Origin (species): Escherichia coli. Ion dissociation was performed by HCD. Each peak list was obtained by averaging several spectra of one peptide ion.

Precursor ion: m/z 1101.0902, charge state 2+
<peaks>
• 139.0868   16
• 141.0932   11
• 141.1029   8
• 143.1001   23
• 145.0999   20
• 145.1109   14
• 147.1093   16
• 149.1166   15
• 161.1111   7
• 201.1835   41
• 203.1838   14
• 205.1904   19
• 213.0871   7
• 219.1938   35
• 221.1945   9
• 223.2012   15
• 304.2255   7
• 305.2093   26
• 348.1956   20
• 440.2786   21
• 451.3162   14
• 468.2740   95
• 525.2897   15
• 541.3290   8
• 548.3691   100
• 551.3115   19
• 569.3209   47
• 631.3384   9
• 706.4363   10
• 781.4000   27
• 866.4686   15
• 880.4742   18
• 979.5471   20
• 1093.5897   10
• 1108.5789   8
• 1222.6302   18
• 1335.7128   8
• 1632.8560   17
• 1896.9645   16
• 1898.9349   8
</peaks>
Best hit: (+304.21)-YTPDVVENIC(+57.02)GTPK(+304.21)
Certainty: 99%
Mods: an iTRAQ 8-plex tag on the N-terminus, carbamidomethylation on C10 and an iTRAQ 8-plex tag on K14 | Intensity explained: 59% | Order not shown by the fragments: P3-D4, G11-T12
Fragment matches: 213.0871 -> PD internal, 305.2093 -> cleaved tag, 440.2786 -> a1, 451.3162 -> y1, 468.2740 -> b1, 541.3290 -> a2, 548.3691 -> y2, 551.3115 -> b2-H2O, 569.3209 -> b2, 706.4363 -> y4, 781.4000 -> b4, 866.4686 -> y5, 880.4742 -> b5, 979.5471 -> b6, 1093.5897 -> y7, 1108.5789 -> b7, 1222.6302 -> b8, 1335.7128 -> b9, 1632.8560 -> y12